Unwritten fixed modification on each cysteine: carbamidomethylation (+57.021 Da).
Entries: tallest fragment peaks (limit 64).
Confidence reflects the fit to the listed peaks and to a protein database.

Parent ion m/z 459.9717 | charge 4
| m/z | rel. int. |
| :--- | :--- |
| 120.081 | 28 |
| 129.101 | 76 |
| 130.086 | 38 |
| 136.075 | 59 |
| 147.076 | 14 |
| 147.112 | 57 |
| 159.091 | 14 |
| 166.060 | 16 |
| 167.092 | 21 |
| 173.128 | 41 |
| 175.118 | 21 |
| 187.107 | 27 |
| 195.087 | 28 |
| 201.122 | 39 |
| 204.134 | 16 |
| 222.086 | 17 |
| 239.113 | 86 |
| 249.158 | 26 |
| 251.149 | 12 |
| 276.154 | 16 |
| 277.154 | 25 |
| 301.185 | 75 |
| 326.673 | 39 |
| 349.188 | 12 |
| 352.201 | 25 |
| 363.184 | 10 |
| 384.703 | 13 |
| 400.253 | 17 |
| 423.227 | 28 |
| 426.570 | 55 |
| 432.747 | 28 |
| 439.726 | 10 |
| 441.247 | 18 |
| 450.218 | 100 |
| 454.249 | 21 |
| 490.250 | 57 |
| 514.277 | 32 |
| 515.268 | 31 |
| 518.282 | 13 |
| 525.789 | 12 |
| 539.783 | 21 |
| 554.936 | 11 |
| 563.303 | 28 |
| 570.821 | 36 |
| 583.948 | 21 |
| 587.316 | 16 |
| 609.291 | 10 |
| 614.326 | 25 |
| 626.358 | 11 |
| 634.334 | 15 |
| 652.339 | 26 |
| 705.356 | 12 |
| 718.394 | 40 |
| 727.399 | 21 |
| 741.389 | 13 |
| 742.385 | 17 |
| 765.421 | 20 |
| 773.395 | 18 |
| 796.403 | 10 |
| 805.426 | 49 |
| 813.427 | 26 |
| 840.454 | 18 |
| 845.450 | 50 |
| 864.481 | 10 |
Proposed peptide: SSEDSRPAPHWLDSPR [0.90]
PTMs: none | Formula: C78H117N25O27 | Calculated mass: 1835.8551 Da | Error: +1.4 ppm | Bonds covered: 5 of 15 | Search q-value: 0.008 | Protein match: Serine/threonine-protein phosphatase 4 regulatory subunit 1 (ppfr-1, G5ECH5) | Location: 104-119 | Protein's organism: Caenorhabditis elegans
Assignments: 175.118 (y1+); 583.948 (y15+++); 773.395 (y6+); 587.316 (y5+); 147.076 (a2+); 159.091 (immonium W); 554.936 (y14+++)

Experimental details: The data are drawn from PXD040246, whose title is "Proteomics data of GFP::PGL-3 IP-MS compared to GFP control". The sample was taken from Caenorhabditis elegans. Conditions of this sample: material: embryos; treatment: heat stress (26 °C); extract: GFP-Trap immunoprecipitation. Peptides were generated by digestion with trypsin. Instrument = Orbitrap Exploris 480; fragmentation = HCD.